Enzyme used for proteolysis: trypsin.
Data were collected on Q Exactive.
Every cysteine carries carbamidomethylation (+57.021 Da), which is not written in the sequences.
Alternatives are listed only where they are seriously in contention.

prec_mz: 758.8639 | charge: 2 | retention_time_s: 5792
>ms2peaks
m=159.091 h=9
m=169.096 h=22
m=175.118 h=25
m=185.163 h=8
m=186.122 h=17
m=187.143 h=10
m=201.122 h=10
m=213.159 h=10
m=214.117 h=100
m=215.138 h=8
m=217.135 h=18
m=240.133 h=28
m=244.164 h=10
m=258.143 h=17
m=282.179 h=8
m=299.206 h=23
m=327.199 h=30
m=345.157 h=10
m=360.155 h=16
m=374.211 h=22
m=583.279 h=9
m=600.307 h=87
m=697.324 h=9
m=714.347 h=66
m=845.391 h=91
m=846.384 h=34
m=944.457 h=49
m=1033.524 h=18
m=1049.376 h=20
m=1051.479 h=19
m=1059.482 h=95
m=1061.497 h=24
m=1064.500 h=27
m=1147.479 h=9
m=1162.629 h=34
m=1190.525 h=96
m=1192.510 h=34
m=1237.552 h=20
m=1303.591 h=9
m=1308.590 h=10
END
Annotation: 175.118 (y1 +R), 374.211 (y3 +QA), 600.307 (y5 +PE), 714.347 (y6 +N), 845.391 (y7 +M), 944.457 (y8 +V), 1059.482 (y9 +D), 1190.525 (y10 +M), 214.117 (b3 +GGV), 327.199 (b4 +I), 583.279 (y5-17), 697.324 (y6-17), 186.122 (a3), 299.206 (a4), 185.163 (int. VI-28), 213.159 (int. VI), 345.157 (int. VMN), 360.155 (int. IMD)
Candidate sequences:
- GGVIMDVMNPEQAR | 99%
Modifications: none | Elemental formula: C62H105N19O21S2 | Theoretical neutral mass: 1515.7174 Da | Mass error: -2.7 ppm | Bond coverage: 9 of 13 | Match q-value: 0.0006 | Precursor neutral mass: 1515.713 Da